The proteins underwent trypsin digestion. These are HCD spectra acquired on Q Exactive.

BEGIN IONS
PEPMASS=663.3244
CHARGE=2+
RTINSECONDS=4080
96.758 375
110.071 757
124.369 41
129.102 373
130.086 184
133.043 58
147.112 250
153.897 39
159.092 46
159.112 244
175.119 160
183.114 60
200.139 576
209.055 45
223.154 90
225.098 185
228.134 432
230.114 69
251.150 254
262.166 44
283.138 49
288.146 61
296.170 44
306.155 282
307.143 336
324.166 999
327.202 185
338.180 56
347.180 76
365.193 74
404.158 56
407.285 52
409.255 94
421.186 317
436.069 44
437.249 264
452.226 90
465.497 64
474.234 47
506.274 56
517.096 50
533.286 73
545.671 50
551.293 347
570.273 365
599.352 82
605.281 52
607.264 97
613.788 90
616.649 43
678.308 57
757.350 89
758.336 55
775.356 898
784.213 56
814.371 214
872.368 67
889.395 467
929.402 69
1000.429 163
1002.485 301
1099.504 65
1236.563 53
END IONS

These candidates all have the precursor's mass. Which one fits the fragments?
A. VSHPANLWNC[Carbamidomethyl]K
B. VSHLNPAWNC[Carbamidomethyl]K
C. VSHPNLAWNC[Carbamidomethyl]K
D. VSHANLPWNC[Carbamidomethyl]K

Choice B (VSHLNPAWNC[Carbamidomethyl]K).

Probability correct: 99%
Peak labels: {"immonium H": 110.07, "y1-18": 129.10, "y1-17": 130.09, "immonium C(cam)": 133.04, "y1": 147.11, "immonium W": 159.09, "a2": 159.11, "internal-LN-28": 200.14, "internal-HL-28": 223.15, "internal-SH": 225.10, "internal-LN": 228.13, "internal-HL": 251.15, "internal-NPA": 283.14, "a3": 296.17, "b3-18": 306.16, "y2": 307.14, "b3": 324.17, "internal-SHL": 338.18, "internal-HLN": 365.19, "y3-17": 404.16, "a4": 409.26, "y3": 421.19, "b4": 437.25, "internal-SHLN": 452.23, "b5-18": 533.29, "b5": 551.29, "y9^2+": 570.27, "y10-17^2+": 605.28, "y4": 607.26, "y10^2+": 613.79, "y5": 678.31, "y6": 775.36, "y7-17": 872.37, "y7": 889.40, "y8": 1002.49}